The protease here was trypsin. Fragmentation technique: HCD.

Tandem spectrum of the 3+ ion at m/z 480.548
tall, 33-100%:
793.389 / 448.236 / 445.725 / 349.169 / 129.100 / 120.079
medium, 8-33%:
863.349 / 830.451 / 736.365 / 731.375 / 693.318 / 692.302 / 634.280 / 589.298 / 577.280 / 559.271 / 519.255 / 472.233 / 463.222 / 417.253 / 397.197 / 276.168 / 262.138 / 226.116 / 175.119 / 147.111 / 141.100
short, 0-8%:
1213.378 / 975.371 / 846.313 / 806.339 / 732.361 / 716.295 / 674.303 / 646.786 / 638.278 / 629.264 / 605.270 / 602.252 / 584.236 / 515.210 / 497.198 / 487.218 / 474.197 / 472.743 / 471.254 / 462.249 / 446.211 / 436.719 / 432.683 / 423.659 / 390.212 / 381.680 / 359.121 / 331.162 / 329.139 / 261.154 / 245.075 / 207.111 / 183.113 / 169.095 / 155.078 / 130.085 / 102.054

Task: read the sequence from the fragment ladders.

Precursor m/z 480.548, charge 3+, neutral mass 1438.622 Da.

y series read C-terminus first; origin at water plus a proton (19.018):
y1 147.111: +128.093 = K
y2 262.138: +115.027 = D
y3 349.169: +87.031 = S
y4 448.236: +99.067 = V
y5 577.280: +129.044 = E
y6 692.302: +115.022 = D
y7 806.339: +114.037 = N
Last y ion to MH+: 633.29 = residues left unassigned

Stepping through the b ions from the N-terminus, beginning from a proton (1.007):
b2 276.168: +275.161 = perhaps F + K (order unknown)
b3 390.212: +114.044 = N
b4 519.255: +129.043 = E
b5 634.280: +115.025 = D
b7 863.349: +229.069 = perhaps D + N (order unknown)

Putting the steps together: {275.161}NEDNDEVSDK. This is not a full sequence.

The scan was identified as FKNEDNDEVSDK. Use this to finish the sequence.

Gap 275.161 -> FK (275.163)
The peptide's calculated mass is 1438.621 Da.

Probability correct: 99%
Matched peaks: 349.169 (y3), 448.236 (y4), 129.100 (y1-H2O), 120.079 (F immonium), 147.111 (y1), 262.138 (y2), 692.302 (y6), 577.280 (y5), 559.271 (y5-H2O), 276.168 (b2), 634.280 (b5), 863.349 (b7), 519.255 (b4), 102.054 (E immonium), 245.075 (ED internal), 130.085 (y1-NH3), 646.786 (y11++), 806.339 (y7), 331.162 (y3-H2O), 423.659 (b7-NH3++), 674.303 (y6-H2O), 390.212 (b3), 846.313 (b7-NH3), 975.371 (b8-NH3)
Apparently also in the isolation window: APGFGDNRK/2 at m/z 481.25, with 169.095 (b2), 226.116 (b3), 417.253 (y3), 589.298 (y5), 736.365 (y6), 793.389 (y7)